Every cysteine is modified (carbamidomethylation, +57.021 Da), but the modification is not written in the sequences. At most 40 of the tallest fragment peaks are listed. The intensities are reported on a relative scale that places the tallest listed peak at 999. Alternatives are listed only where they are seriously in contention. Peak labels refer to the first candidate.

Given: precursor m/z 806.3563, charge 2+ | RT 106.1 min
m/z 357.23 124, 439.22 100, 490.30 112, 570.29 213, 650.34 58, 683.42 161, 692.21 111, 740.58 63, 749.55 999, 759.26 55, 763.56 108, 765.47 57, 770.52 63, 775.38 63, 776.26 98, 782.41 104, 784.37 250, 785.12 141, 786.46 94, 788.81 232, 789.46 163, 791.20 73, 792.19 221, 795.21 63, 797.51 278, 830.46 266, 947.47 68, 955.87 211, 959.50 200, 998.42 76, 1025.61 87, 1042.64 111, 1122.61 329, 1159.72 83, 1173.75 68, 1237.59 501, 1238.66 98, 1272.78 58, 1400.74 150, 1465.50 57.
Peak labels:
ion	m/z
y3	439.22
y4	570.29
y5	683.42
y6	830.46
y7	959.50
y8	1122.61
y9	1237.59
y10	1400.74
y11++	749.55
b4	490.30
b6	782.41
b8	1042.64
b9	1173.75
y11-H2O++	740.58
b3-H2O	357.23
b6-NH3	765.47
prec-H2O++	797.51
y9 13C	1238.66
Peptide matches:
1. NPYDYEFLMYEK	0.99
Chemical formula: C76H102N14O23S | Matched intensity: 62% | Cleavages seen: 9 of 11 | Taxon: Bacillus subtilis | Measured neutral mass: 1610.698 Da | Residues the ladder does not order: Y10-K12

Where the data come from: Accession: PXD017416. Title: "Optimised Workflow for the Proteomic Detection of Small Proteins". The specimen is from Bacillus subtilis subsp. subtilis str. 168. Experimental condition: strain: 168 trp+; material: cells; extract: Lys-C digest; method: LTQ Orbitrap Elite, CID. Fragmentation technique: CID. MS2 resolution: low (0.5 m/z tolerance).